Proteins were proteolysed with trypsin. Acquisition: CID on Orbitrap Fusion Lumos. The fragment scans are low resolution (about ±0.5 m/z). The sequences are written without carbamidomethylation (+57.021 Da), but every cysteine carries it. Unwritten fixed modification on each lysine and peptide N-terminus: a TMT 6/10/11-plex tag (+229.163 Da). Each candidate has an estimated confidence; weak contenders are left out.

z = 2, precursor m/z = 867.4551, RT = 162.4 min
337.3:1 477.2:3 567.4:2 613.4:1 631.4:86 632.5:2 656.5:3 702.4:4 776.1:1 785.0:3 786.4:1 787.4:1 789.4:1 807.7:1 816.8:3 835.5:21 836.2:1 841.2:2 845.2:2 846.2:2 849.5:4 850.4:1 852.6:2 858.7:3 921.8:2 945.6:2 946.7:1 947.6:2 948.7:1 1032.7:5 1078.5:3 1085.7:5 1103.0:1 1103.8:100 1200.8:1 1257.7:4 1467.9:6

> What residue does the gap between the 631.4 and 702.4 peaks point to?
The peaks are 71.0 apart, matching alanine (A) with residue mass 71.0.

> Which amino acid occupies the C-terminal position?
M = methionine.

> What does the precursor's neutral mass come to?
Evaluating 2 × (m/z − 1.00728) gives 1732.896 Da.

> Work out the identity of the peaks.
b8 1103.8 | y6 631.4 | b12 1467.9 | b7 1032.7 | b8-H2O 1085.7 | y7 702.4 | b10 1257.7 | b5 816.8 | y4 477.2 | b4 656.5 | y10 1078.5 | parent-H2O 2+ 858.7 | y6 iso1 632.5 | b6 945.6 | b9 1200.8

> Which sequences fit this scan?
1) LTLVCESAPGPITM[Oxidation] (confidence 0.99)

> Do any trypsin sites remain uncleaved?
There are none.